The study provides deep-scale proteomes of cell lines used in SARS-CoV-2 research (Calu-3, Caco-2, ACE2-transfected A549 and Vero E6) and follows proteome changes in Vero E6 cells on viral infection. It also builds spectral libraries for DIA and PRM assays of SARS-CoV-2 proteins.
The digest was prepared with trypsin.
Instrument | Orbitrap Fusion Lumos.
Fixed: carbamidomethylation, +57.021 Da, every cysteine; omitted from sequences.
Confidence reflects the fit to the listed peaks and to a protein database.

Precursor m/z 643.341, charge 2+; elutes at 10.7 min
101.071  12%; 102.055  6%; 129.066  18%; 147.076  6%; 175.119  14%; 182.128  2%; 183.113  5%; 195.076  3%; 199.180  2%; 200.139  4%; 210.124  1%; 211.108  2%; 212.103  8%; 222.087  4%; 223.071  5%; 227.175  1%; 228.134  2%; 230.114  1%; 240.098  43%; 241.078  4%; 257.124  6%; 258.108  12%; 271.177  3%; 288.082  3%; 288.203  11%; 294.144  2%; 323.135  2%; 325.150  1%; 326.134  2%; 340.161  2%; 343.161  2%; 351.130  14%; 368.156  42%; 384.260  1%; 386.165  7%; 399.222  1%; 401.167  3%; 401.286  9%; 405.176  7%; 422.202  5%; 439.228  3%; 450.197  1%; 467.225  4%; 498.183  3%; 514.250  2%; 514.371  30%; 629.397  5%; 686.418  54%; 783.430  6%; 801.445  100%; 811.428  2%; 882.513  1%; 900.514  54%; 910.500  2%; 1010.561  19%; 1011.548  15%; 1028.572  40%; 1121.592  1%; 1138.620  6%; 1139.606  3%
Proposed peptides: {"EQQVDGDLLLR": "very high, 99%"}
Molecular formula: C54H92N16O20 | Calculated monoisotopic mass: 1284.6674 Da | Explained intensity: 83% | Backbone bonds with an ion: 9 of 10 | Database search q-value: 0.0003 | Stretches of unproven order: E1-Q2
Fragment matches: 175.119: y1, 288.203: y2, 401.286: y3, 514.371: y4, 629.397: y5, 686.418: y6, 801.445: y7, 900.514: y8, 1028.572: y9, 258.108: b2, 386.165: b3, 271.177: y2-NH3, 384.260: y3-NH3, 783.430: y7-H2O, 1010.561: y9-H2O, 1011.548: y9-NH3, 1138.620: y10-H2O, 1139.606: y10-NH3, 240.098: b2-H2O, 368.156: b3-H2O, 467.225: b4-H2O, 102.055: a1, 230.114: a2, 199.180: internal LL-CO, 200.139: internal QV-CO, 227.175: internal LL, 228.134: internal QV, 257.124: internal QQ, 288.082: internal DGD, 343.161: internal QVD, 399.222: internal GDLL, 401.167: internal DGDL, 101.071: Q immonium